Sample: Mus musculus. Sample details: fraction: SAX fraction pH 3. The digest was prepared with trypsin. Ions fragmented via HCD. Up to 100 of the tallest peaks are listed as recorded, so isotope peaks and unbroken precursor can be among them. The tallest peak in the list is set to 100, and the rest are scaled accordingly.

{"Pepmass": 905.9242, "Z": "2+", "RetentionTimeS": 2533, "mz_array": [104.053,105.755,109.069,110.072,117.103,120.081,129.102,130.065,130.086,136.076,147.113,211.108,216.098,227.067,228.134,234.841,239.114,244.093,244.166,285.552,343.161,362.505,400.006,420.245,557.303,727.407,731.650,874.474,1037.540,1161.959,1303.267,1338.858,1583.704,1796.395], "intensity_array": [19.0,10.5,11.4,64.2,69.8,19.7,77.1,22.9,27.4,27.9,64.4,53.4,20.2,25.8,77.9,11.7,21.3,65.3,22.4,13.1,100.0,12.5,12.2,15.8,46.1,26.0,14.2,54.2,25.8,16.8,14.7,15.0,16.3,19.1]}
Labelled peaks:
m/z 147.113: y1
m/z 420.245: y4
m/z 557.303: y5
m/z 727.407: y7
m/z 874.474: y8
m/z 1037.540: y9
m/z 1583.704: y14
m/z 228.134: b2
m/z 343.161: b3
m/z 129.102: y1-H2O
m/z 130.086: y1-NH3
m/z 211.108: b2-NH3
m/z 216.098: internal-QD-CO
m/z 239.114: internal-HT
m/z 244.093: internal-QD
m/z 104.053: imm M
m/z 110.072: imm H
m/z 120.081: imm F
m/z 136.076: imm Y
Candidates:
- VQDMDGQYFGLHTTAK	99%
Modified residues: none; Formula: C79H119N21O26S; Precursor mass error: -1.0 ppm; Cleavages seen: 8 of 15; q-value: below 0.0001; Neutral mass: 1809.834 Da